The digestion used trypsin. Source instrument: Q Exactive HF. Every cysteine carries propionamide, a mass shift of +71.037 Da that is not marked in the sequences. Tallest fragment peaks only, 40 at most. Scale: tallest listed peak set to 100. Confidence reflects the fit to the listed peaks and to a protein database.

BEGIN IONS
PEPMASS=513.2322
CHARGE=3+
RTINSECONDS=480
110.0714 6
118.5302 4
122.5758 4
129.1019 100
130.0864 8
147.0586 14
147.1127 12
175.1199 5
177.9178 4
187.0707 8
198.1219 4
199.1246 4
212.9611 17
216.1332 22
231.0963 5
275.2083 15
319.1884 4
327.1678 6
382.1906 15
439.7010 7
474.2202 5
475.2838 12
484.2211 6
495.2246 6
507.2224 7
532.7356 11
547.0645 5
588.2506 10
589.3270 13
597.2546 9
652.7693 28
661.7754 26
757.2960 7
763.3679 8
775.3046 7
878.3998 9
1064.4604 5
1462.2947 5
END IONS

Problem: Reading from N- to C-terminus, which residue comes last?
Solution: K (lysine).

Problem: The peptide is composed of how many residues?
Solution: 13 amino acid residues.

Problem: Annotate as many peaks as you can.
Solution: 147.1127 [y1] | 275.2083 [y2] | 475.2838 [y4] | 589.3270 [y5] | 763.3679 [y6] | 382.1906 [y6^2] | 878.3998 [y7] | 439.7010 [y7^2] | 1064.4604 [y9] | 532.7356 [y9^2] | 597.2546 [y10^2] | 661.7754 [y11^2] | 484.2211 [y12^3] | 216.1332 [b2] | 474.2202 [b4] | 775.3046 [b7] | 129.1019 [y1-18] | 130.0864 [y1-17] | 495.2246 [y8-18^2] | 588.2506 [y10-18^2] | 652.7693 [y11-18^2] | 198.1219 [b2-18] | 327.1678 [b3-18] | 757.2960 [b7-18] | 507.2224 [parent-18^3] | 187.0707 [internal-EG]

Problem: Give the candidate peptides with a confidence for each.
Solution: SKEEGEDCNAEKK - 0.99